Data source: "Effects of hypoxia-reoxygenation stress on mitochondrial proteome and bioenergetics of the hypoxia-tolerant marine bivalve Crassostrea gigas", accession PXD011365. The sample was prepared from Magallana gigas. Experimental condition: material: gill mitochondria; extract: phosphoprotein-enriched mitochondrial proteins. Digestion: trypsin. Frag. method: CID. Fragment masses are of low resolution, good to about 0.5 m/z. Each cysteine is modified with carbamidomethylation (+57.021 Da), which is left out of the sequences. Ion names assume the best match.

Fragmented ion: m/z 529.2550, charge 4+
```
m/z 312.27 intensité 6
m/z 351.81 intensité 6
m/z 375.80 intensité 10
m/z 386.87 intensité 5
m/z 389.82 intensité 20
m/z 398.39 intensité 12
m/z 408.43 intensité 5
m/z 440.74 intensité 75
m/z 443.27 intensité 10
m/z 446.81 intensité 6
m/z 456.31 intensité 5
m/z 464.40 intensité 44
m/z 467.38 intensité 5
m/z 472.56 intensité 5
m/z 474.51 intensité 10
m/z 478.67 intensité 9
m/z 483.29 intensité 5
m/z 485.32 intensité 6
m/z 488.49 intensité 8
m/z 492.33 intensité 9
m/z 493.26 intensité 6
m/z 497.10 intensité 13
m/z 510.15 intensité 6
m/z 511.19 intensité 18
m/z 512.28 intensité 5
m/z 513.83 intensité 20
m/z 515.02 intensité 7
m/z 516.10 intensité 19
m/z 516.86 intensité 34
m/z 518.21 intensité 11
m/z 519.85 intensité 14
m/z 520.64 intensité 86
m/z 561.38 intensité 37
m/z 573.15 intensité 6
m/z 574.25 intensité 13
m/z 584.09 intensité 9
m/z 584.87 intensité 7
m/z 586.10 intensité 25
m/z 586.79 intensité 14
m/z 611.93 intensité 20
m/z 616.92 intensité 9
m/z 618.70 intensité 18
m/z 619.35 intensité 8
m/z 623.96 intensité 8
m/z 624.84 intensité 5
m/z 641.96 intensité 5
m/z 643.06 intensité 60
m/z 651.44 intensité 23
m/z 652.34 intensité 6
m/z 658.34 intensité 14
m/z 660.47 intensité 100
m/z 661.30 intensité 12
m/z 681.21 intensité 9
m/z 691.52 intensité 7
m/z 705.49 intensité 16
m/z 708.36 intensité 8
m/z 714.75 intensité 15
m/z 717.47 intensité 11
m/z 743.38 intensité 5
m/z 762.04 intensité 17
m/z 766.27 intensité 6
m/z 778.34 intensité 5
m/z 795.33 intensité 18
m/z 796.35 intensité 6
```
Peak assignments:
mz,ion
312.27,y2+
398.39,b7++
440.74,y11+++
443.27,y3+
561.38,y9++
574.25,y4+
611.93,y10++
660.47,y11++
681.21,b6+
705.49,b13-H2O++
717.47,y12++
762.04,b14-H2O++
778.34,b7-NH3+
795.33,b7+
796.35,b7+ M+1
Likeliest peptide: LEHLGMNPTAEAYLMMHR
Chance of being right: 99%
Mods: none | Molecular formula: C91H144N26O26S3 | Share of listed intensity explained: 35% | Cleavages seen: 7 of 17 | Order taken from the database: L1-M6, A10-L14, H17-R18